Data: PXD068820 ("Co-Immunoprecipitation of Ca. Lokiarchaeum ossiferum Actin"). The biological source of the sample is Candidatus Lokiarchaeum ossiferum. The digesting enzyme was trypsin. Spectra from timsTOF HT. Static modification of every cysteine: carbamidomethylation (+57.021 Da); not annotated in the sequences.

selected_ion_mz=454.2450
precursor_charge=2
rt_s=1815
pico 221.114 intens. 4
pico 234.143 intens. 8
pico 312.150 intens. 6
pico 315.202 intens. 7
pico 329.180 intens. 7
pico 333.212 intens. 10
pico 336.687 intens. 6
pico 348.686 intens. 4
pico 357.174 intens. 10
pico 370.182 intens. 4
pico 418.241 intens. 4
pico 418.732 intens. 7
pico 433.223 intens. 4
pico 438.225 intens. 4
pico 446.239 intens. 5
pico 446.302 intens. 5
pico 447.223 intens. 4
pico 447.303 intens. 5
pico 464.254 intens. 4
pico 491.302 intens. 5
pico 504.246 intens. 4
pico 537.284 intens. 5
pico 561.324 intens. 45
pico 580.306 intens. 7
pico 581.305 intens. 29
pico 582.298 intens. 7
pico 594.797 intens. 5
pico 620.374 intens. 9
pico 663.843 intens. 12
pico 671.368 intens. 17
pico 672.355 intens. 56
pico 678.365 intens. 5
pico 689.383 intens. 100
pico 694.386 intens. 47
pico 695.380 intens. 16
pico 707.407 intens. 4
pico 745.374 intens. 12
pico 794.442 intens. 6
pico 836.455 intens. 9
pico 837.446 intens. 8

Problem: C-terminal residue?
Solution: It is lysine (K).

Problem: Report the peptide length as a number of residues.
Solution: Number of residues: 8.

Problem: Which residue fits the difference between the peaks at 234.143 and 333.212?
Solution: Observed difference: 99.069. Matching residue: valine (V). Residue mass: 99.068.

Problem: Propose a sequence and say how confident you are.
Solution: AFQDIVSK, probability 99%

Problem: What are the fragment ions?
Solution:
| m/z | ion |
|---|---|
| 234.143 | y2 |
| 333.212 | y3 |
| 446.302 | y4 |
| 561.324 | y5 |
| 689.383 | y6 |
| 836.455 | y7 |
| 418.732 | y7++ |
| 315.202 | y3-H2O |
| 671.368 | y6-H2O |
| 672.355 | y6-NH3 |
| 336.687 | y6-NH3++ |
| 357.174 | internal-QDI |
| 504.246 | internal-FQDI |

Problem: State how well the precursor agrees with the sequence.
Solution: The mass error is -6.2 ppm, as the calculated m/z is 454.2478.